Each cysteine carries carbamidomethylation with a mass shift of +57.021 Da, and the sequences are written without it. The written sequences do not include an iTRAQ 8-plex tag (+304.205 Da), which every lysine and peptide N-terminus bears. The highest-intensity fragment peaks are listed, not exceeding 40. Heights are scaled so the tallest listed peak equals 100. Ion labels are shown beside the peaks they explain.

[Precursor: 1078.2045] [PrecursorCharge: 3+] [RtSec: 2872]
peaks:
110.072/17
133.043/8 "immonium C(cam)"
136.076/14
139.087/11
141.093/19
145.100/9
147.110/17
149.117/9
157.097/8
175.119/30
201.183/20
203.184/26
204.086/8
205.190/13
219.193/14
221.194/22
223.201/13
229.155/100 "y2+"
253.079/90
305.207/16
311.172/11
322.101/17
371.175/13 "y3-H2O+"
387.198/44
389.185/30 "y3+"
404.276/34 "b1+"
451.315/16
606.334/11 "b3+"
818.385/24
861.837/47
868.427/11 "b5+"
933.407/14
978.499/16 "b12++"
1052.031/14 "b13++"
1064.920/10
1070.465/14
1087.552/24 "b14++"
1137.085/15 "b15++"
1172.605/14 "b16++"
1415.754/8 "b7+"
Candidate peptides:
  VSDFDKDSPNNQFAVAVEGSQCPL, probable
Molecular formula: C126[13C]14H218N36[15N]2O47S | Theoretical neutral mass: 3231.5968 Da | Precursor mass error: -1.6 ppm | Backbone bonds with an ion: 11 of 23 | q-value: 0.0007 | Organism: Penaeus vannamei

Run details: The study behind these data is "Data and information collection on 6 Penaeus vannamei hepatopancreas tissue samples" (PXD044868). This sample is of Penaeus vannamei origin. Sample details: material: hepatopancreas; treatment: white spot syndrome virus infection; time: 12 h post infection. Peptides were generated by digestion with trypsin. Instrument of acquisition: Q Exactive HF.